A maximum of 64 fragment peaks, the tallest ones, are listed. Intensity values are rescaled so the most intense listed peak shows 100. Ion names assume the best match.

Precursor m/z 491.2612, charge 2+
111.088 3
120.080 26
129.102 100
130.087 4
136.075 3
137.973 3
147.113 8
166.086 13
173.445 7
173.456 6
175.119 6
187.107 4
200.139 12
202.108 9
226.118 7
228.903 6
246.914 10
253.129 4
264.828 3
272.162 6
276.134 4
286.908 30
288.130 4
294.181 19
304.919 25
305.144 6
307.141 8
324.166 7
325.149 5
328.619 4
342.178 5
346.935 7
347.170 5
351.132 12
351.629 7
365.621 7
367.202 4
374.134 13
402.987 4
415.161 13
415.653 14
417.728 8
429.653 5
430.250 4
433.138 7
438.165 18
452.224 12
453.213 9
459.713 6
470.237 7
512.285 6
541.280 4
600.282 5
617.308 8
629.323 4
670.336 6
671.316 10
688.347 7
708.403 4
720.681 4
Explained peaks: 166.086 [y1 +F], 294.181 [y2 +K], 512.285 [y4 +FA], 342.178 [b3 +[+27.9949]-ANK], 470.237 [b4 +Q], 617.308 [b5 +F], 688.347 [b6 +A], 324.166 [b3-18], 325.149 [b3-17], 452.224 [b4-18], 453.213 [b4-17], 600.282 [b5-17], 670.336 [b6-18], 671.316 [b6-17], 347.170 [int(QFA)], 120.080 [immonium F]
Peptide call: [+27.9949]-ANKQFAKF 0.90
Modified residues: formylation on the N-terminus | Theoretical neutral mass: 980.5080 Da | Cleavages seen: 5 of 7 | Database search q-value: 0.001 | Source protein: Small ribosomal subunit protein uS17A (RPS11A, P0CX47) | Species: Saccharomyces cerevisiae

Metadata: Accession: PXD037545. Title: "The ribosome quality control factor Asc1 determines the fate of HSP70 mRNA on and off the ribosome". The sample under study is from Saccharomyces cerevisiae. Protease used: trypsin. Instrument = Orbitrap Fusion.